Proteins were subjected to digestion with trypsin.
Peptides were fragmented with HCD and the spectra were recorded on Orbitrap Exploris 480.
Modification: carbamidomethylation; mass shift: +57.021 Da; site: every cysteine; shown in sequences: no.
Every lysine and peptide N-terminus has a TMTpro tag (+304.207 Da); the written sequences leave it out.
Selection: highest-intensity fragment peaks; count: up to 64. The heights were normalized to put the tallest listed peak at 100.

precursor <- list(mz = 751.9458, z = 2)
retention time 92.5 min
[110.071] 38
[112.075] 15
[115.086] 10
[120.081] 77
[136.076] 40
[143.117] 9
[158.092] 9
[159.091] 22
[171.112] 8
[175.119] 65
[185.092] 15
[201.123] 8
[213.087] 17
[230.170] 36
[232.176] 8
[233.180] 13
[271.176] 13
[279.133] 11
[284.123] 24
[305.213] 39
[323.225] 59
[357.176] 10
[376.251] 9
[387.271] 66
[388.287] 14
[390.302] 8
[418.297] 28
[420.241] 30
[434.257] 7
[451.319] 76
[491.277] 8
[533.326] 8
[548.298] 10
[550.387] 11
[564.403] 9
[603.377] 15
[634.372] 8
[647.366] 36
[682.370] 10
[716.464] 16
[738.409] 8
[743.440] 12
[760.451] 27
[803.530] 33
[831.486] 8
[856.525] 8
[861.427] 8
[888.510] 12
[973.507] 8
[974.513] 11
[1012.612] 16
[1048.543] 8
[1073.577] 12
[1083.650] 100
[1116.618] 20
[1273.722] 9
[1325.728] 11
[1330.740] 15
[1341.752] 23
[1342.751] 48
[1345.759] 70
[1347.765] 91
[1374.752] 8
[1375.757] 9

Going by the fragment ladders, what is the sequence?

The 2+ precursor at m/z 751.9458 corresponds to a neutral mass of 1501.877 Da.

y series read C-terminus first; origin at water plus a proton (19.018):
y1 175.119: +156.101 = R
y3 387.271: +212.152 = a gap consistent with L/I + V
y ion 743.440: +356.169 = an open gap
y ion 856.525: +113.085 = L/I
y ion 1012.612: +156.087 = a gap consistent with R, or G + V
y ion 1083.650: +71.038 = A
Delta (MH+ - last y): 419.23 = D with the terminal +304.21

b series from the N-terminal end, starting value H+ (1.007):
b1 420.241: +419.234 = D with the terminal +304.21
b2 491.277: +71.036 = A
b3 548.298: +57.021 = G
b4 647.366: +99.068 = V
b5 760.451: +113.085 = L/I
b6 831.486: +71.035 = A
b7 888.510: +57.024 = G
b9 1116.618: +228.108 = a gap consistent with D + L/I, or E + V, or M + P
Step from the final b ion to the whole peptide (MH+ - H2O): 368.26 = an open gap

Sequence with mass gaps: DAGVLAG{228.108}{212.152}R. L = Leu or Ile.

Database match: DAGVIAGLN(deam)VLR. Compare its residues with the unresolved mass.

LN(deam) weighs 228.111, for the gap of 228.108.
VL weighs 212.152, for the gap of 212.152.
Its calculated mass is 1501.879 Da, and the precursor gives 1501.877.

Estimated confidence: 99%
Explained peaks: 158.092 (y1-NH3), 175.119 (y1), 271.176 (y2-NH3), 305.213 (cleaved tag), 357.176 (int AGLN(deam)), 387.271 (y3), 420.241 (b1), 491.277 (b2), 548.298 (b3), 647.366 (b4), 743.440 (y7), 760.451 (b5), 831.486 (b6), 856.525 (y8), 888.510 (b7), 1012.612 (y10), 1083.650 (y11), 1116.618 (b9)